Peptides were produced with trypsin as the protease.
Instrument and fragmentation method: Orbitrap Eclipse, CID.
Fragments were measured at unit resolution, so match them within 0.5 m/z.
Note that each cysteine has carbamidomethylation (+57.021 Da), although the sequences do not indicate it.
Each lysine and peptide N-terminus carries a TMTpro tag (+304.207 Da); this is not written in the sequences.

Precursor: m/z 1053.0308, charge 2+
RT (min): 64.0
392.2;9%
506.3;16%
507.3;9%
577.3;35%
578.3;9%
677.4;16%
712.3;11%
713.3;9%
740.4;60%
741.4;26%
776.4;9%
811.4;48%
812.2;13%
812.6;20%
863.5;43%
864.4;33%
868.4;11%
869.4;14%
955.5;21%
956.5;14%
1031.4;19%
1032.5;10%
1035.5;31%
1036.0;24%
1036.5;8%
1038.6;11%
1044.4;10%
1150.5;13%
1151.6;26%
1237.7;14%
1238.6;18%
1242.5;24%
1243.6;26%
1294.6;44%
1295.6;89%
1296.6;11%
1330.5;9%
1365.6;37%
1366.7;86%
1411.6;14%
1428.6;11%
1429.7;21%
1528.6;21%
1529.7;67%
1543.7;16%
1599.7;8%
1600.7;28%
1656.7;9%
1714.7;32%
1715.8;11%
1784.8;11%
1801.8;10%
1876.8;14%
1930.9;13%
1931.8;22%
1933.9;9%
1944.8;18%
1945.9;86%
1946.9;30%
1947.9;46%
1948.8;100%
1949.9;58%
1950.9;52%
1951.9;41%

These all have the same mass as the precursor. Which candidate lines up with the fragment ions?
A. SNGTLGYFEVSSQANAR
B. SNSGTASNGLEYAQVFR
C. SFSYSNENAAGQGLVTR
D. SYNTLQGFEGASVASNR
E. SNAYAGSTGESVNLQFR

Option E, SNAYAGSTGESVNLQFR. How many b and y ions match? 4 for A, 5 for B, 3 for C, 2 for D and 19 for E.

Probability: 99%
Labelled peaks: 677.4 = y5 | 776.4 = y6 | 863.5 = y7 | 1150.5 = y10 | 1237.7 = y11 | 1294.6 = y12 | 1365.6 = y13 | 1528.6 = y14 | 1599.7 = y15 | 392.2 = b1 | 506.3 = b2 | 577.3 = b3 | 740.4 = b4 | 811.4 = b5 | 868.4 = b6 | 955.5 = b7 | 1242.5 = b10 | 1428.6 = b12 | 1930.9 = b16 | 1031.4 = y9-H2O | 1038.6 = b8-H2O | 1411.6 = b12-NH3 | 712.3 = a4 | 578.3 = b3 isotope | 741.4 = b4 isotope | 956.5 = b7 isotope | 1032.5 = y9-H2O isotope